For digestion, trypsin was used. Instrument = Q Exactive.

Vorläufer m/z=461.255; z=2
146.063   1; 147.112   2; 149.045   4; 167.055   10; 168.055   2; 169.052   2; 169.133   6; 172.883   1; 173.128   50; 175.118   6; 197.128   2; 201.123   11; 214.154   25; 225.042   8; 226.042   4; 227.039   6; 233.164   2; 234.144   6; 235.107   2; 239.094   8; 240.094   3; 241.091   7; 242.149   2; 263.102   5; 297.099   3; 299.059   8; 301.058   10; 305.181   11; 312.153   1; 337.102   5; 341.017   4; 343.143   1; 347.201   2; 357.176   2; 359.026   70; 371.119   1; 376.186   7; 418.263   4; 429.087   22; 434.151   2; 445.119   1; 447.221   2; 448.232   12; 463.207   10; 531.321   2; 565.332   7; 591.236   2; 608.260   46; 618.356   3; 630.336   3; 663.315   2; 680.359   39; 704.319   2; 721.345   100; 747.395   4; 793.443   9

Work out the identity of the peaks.
y1 at 147.11 | y4-17(2+) at 201.12 | a2 at 214.15 | y2 at 234.14 | b2 at 242.15 | y3 at 305.18 | b3 at 357.18 | LDF internal at 376.19 | y4 at 418.26 | DFIA internal at 447.22 | y5 at 565.33 | y6 at 680.36 | y7 at 793.44

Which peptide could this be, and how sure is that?
1. [+57.0215]-ALDFIASK, probability 0.85

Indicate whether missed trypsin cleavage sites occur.
No site was missed.

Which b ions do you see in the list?
b2 and b3.